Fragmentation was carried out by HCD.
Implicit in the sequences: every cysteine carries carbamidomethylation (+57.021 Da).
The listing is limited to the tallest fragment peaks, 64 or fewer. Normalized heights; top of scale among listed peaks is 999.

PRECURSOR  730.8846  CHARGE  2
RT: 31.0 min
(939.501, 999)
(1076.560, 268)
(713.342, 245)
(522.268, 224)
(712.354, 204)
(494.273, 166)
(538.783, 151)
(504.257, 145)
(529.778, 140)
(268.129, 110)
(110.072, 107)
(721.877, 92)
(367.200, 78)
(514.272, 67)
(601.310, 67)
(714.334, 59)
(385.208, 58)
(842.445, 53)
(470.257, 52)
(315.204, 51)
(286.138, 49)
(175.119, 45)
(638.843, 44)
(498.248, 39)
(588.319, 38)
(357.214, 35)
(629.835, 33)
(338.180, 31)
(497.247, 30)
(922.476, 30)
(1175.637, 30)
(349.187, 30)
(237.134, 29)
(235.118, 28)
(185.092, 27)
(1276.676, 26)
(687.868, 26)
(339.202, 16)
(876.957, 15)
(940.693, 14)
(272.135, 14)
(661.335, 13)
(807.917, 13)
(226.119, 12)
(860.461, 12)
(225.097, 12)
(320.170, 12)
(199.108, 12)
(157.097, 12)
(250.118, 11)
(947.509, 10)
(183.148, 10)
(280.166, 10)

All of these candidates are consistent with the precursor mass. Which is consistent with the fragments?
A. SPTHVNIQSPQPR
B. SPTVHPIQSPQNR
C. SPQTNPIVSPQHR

B fits best.

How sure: 0.99
Marked peaks:
mz,ion
175.119,y1
514.272,y4
601.310,y5
842.445,y7
939.501,y8
470.257,y8(2+)
1076.560,y9
538.783,y9(2+)
1175.637,y10
588.319,y10(2+)
1276.676,y11
638.843,y11(2+)
185.092,b2
286.138,b3
385.208,b4
522.268,b5
860.461,b8
947.509,b9
272.135,y2-NH3
497.247,y4-NH3
922.476,y8-NH3
529.778,y9-H2O(2+)
629.835,y11-H2O(2+)
268.129,b3-H2O
367.200,b4-H2O
504.257,b5-H2O
157.097,a2
357.214,a4
494.273,a5
721.877,precursor-H2O(2+)
199.108,int(PT)
226.119,int(PQ)
235.118,int(HP)
237.134,int(VH)
320.170,int(TVH-H2O)
338.180,int(TVH)
339.202,int(PIQ)
110.072,imm H